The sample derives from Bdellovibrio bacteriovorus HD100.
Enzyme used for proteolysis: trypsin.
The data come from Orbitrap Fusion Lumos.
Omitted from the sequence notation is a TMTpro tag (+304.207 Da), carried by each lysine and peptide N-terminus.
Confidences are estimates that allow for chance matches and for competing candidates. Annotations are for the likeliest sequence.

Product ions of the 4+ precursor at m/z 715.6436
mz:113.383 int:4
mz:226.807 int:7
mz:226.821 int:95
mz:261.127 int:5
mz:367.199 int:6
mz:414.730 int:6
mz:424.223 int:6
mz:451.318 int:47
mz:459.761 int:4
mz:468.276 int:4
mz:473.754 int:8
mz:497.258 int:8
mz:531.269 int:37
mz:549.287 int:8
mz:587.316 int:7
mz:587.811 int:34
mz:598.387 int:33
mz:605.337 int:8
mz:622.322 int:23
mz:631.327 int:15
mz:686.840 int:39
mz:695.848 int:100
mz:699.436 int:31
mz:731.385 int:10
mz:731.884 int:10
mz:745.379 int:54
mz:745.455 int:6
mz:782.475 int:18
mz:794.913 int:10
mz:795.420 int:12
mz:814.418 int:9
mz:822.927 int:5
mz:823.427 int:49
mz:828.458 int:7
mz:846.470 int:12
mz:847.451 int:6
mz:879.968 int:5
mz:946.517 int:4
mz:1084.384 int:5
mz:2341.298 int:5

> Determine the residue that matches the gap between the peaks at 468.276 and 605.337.
The gap amounts to 137.061; the matching residue is histidine (H) at residue mass 137.059.

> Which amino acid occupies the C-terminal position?
The residue is lysine (K).

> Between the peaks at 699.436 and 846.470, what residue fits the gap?
The difference is 147.034, which corresponds to methionine (M) with oxidation, residue mass 147.035.

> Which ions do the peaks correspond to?
451.32 = y1, 598.39 = y2, 699.44 = y3, 846.47 = y4, 468.28 = b1, 605.34 = b2, 367.20 = b3(2+), 424.22 = b4(2+), 473.75 = b5(2+), 531.27 = b6(2+), 587.81 = b7(2+), 631.33 = b8(2+), 695.85 = b9(2+), 745.38 = b10(2+), 794.91 = b11(2+), 823.43 = b12(2+), 879.97 = b13(2+), 782.48 = y4-CH4SO, 828.46 = y4-H2O, 414.73 = y4-H2O(2+), 622.32 = b8-H2O(2+), 686.84 = b9-H2O(2+), 814.42 = b12-H2O(2+), 261.13 = internal-LM[Oxidation], 795.42 = b11(2+)+i

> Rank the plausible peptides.
YHQNVDLSEVVGLAALM[Oxidation]TFK (confident, 99%)

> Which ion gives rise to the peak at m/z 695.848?
The peak at m/z 695.848 is assigned to b9(2+), which represents the first 9 residues (YHQNVDLSE), charge 2+.

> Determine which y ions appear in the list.
y1, y2, y3 and y4.